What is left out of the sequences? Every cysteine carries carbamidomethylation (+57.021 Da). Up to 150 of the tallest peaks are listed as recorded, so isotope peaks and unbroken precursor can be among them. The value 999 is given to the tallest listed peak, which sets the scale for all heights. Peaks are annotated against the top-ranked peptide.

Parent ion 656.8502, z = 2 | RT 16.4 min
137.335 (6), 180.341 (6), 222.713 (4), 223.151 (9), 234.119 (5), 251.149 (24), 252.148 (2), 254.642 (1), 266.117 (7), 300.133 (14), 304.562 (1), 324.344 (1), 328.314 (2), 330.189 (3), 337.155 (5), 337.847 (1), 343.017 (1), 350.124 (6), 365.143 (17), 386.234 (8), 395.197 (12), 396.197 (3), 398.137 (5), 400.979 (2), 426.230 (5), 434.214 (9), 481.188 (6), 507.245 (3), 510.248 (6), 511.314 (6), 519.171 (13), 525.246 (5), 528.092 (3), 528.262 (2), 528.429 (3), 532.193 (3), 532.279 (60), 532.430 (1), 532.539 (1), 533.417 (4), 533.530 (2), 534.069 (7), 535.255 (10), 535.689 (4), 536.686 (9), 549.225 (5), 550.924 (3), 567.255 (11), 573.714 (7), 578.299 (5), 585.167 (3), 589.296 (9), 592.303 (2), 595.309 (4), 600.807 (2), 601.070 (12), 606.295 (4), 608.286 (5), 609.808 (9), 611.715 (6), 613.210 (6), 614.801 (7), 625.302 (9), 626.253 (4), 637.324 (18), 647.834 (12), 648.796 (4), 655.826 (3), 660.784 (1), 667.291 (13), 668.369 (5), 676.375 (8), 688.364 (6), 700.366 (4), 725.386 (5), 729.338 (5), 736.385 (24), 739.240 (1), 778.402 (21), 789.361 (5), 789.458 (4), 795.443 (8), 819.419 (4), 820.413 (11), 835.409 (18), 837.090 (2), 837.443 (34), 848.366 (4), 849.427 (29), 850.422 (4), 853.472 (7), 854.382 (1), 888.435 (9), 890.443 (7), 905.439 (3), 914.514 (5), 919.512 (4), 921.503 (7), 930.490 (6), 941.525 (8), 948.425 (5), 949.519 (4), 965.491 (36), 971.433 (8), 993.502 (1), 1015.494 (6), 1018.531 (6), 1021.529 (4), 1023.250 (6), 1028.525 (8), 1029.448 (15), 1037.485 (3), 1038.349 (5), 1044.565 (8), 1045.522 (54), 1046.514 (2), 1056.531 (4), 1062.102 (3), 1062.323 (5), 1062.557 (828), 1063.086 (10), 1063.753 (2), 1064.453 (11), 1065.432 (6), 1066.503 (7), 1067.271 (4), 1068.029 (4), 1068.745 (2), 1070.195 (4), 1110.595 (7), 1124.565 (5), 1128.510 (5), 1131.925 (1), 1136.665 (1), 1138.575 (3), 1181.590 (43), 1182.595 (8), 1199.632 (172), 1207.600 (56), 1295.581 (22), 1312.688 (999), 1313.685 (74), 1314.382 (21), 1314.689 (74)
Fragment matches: 395.197 = y3; 637.324 = y5; 736.385 = y6; 837.443 = y7; 965.491 = y8; 1062.557 = y9; 1199.632 = y10; 251.149 = b2; 676.375 = b6; 789.458 = b7; 1138.575 = b10; 819.419 = y7-H2O; 820.413 = y7-NH3; 1045.522 = y9-NH3; 1181.590 = y10-H2O; 330.189 = b3-H2O; 386.234 = b7-H2O 2+; 223.151 = a2; 647.834 = parent-H2O 2+; 1312.688 = parent; 426.230 = int(PQTV); 396.197 = y3 iso1; 1182.595 = y10-H2O iso1; 1313.685 = parent iso1; 1314.689 = parent iso2
Leading candidate: IHPQTVIEGYR (99%)
Modified residues: none; Precursor error: -5.9 ppm; Explained intensity: 75%; Bonds covered: 9 of 10; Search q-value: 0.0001; From protein: T-complex protein 1 subunit beta (PDIGIT_LOCUS14949, A0A9W4XRN8); Neutral mass: 1311.686 Da; Order not fixed by the main ion series: G9-Y10

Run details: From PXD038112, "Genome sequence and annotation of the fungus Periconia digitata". The specimen is from Periconia digitata. Recorded for this sample: strain: Y3 (CNCM I-4278); material: mycelium. Protease for the digest: trypsin. Instrument = timsTOF Pro.